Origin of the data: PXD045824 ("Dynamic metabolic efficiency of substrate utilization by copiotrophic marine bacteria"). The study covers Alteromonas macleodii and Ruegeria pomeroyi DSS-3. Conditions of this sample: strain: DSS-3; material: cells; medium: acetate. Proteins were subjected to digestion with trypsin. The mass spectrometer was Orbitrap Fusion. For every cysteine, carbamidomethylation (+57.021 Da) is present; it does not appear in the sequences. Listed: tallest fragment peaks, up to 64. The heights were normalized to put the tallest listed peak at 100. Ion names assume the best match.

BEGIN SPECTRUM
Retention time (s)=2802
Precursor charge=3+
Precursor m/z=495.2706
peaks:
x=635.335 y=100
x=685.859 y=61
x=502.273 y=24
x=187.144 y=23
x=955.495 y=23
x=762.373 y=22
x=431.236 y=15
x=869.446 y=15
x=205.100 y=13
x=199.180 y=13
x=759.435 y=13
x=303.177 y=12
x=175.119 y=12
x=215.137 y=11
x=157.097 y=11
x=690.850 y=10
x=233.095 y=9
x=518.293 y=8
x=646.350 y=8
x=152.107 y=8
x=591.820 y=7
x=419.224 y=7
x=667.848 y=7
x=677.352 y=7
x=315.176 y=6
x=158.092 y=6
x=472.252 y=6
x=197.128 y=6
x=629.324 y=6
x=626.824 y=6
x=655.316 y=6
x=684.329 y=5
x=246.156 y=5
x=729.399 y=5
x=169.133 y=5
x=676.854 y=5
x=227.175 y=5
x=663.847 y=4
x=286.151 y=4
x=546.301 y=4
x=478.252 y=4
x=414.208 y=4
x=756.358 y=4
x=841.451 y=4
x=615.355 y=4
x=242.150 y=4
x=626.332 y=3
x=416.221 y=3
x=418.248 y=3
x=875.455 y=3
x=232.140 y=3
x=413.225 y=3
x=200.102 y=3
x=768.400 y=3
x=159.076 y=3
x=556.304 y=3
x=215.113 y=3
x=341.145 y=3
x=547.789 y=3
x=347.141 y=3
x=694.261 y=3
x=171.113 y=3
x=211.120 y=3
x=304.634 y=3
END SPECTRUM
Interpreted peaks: y1-17 158.092, int SA 159.076, y1 175.119, a2 187.144, b2-18 197.128, int AQ 200.102, y2-17 215.113, b2 215.137, y2 232.140, y3-17 286.151, y3 303.177, int SAR 315.176, int PEN 341.145, y4-18 413.225, y4-17 414.208, int TSAR 416.221, y4 431.236, y9^2+ 478.252, y5 502.273, y10-17^2+ 547.789, y10^2+ 556.304, y11^2+ 591.820, y6 615.355, y12-18^2+ 626.332, y12^2+ 635.335, y13-18^2+ 676.854, y13-17^2+ 677.352, y13^2+ 685.859, y7 729.399, a8 841.451, b8 869.446, y9 955.495
Candidates, best first:
#1 LTSARPENIAQAGR (0.99)
Modified residues: none
Theoretical neutral mass: 1482.7903 Da
Backbone bonds with an ion: 12 of 13
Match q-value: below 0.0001
Protein: tRNA uridine 5-carboxymethylaminomethyl modification enzyme MnmG (mnmG, Q5LWF3)
Protein positions: 584-597
Organism: Ruegeria pomeroyi
Observed mass: 1482.790 Da